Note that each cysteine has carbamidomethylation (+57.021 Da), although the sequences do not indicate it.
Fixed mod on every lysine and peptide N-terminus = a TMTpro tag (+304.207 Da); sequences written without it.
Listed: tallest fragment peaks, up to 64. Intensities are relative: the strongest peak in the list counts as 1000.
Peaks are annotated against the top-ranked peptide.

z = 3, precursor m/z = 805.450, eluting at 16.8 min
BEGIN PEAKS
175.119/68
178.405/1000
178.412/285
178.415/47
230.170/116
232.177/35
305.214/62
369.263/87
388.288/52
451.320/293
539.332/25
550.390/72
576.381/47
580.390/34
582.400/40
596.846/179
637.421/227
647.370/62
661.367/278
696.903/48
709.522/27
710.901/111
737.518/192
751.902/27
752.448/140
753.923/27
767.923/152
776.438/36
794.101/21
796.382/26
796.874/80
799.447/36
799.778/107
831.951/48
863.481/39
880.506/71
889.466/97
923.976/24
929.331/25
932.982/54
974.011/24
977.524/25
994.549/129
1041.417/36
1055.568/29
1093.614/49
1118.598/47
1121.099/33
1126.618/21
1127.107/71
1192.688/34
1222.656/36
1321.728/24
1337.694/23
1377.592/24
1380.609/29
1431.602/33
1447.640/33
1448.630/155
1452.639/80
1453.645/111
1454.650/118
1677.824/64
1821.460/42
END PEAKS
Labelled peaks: 451.320 = y1; 550.390 = y2; 637.421 = y3; 752.448 = y4; 880.506 = y5; 994.549 = y6; 1093.614 = y7; 1222.656 = y8; 1337.694 = y9; 1677.824 = y12; 737.518 = b1; 369.263 = b1^2; 539.332 = b4^2; 1192.688 = b5; 596.846 = b5^2; 1321.728 = b6; 661.367 = b6^2; 710.901 = b7^2; 767.923 = b8^2; 831.951 = b9^2; 889.466 = b10^2; 932.982 = b11^2; 863.481 = y5-NH3; 977.524 = y6-NH3; 923.976 = b11-H2O^2; 974.011 = b12-NH3^2; 709.522 = a1; 799.447 = precursor-H2O^3; 799.778 = precursor-NH3^3; 305.214 = cleaved tag
Candidate peptides:
- KPNEDEVNQDSVK, probability 0.99
Mods: only the fixed ones
Theoretical neutral mass: 2413.3271 Da
Matched intensity: 48%
Backbone bonds with an ion: 10 of 12
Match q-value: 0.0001
Source protein: Uncharacterized protein KIAA1143 (KIAA1143, Q96AT1)
Stretches of unproven order: P2-E4

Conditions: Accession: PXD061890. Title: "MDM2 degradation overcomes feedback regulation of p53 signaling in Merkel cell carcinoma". The specimen is from Homo sapiens. Enzyme used for proteolysis: trypsin. Peptides were fragmented with HCD and the spectra were recorded on Orbitrap Fusion Lumos.